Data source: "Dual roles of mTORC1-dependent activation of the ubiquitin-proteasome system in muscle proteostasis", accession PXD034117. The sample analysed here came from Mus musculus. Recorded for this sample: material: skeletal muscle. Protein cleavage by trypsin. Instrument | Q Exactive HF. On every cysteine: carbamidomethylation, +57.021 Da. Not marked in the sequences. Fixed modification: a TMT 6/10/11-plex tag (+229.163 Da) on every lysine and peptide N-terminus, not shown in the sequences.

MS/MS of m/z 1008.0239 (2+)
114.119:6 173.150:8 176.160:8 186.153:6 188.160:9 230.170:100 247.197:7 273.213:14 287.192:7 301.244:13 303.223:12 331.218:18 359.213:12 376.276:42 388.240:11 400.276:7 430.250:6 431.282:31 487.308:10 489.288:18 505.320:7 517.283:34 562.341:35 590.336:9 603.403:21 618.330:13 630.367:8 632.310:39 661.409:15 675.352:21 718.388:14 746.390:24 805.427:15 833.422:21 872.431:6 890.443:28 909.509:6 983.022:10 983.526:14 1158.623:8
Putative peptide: EASDPQPEDVDGGLK, secure, 99%
Formula: C80[13C]8H141N19[15N]2O32
Explained intensity: 43%
Cleavages seen: 7 of 14
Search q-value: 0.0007
Measured neutral mass: 2014.033 Da
Residues the ladder does not order: P5-Q6, P7-D11, G12-L14
Annotated peaks:
| m/z | ion |
|---|---|
| 230.17 | whole tag |
| 376.28 | y1 |
| 632.31 | b4 |
| 517.28 | b3 |
| 603.40 | y4 |
| 489.29 | a3 |
| 331.22 | a1 |
| 359.21 | b1 |
| 1158.62 | y9 |
| 430.25 | b2 |